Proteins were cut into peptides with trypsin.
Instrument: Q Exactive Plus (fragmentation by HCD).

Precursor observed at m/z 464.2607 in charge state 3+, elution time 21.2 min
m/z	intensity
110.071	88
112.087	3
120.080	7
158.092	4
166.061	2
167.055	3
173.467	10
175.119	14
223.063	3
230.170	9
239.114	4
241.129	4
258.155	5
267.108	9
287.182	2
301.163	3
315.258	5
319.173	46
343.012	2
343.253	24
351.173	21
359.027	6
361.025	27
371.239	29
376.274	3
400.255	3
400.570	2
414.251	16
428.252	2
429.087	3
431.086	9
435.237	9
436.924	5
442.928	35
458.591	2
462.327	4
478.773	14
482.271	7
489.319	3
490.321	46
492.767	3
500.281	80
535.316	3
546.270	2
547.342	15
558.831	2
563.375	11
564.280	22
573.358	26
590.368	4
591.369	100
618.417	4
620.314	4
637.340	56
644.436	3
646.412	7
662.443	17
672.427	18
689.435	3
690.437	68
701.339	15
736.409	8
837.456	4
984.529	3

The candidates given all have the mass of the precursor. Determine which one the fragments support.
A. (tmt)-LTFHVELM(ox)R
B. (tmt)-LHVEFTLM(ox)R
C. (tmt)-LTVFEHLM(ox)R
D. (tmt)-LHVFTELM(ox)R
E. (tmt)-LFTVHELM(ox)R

E, that is, (tmt)-LFTVHELM(ox)R. The matched b and y ions number 8 for A, 6 for B, 8 for C, 7 for D and 12 for E.

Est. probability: 0.99
Annotation: [(110.071, "imm H"), (112.087, "imm R-17"), (120.080, "imm F"), (158.092, "y1-17"), (175.119, "y1"), (230.170, "whole tag"), (239.114, "HE-28 internal"), (258.155, "y2-64"), (267.108, "HE internal"), (315.258, "a1"), (319.173, "y5-64^2"), (343.253, "b1"), (351.173, "y5^2"), (371.239, "y3-64"), (414.251, "b5^2"), (435.237, "y3"), (442.928, "prec-64^3"), (462.327, "a2"), (478.773, "b6^2"), (490.321, "b2"), (500.281, "y4-64"), (535.316, "b7^2"), (546.270, "y4-18"), (563.375, "a3"), (564.280, "y4"), (573.358, "b3-18"), (591.369, "b3"), (637.340, "y5-64"), (662.443, "a4"), (672.427, "b4-18"), (690.437, "b4"), (701.339, "y5"), (736.409, "y6-64"), (837.456, "y7-64"), (984.529, "y8-64")]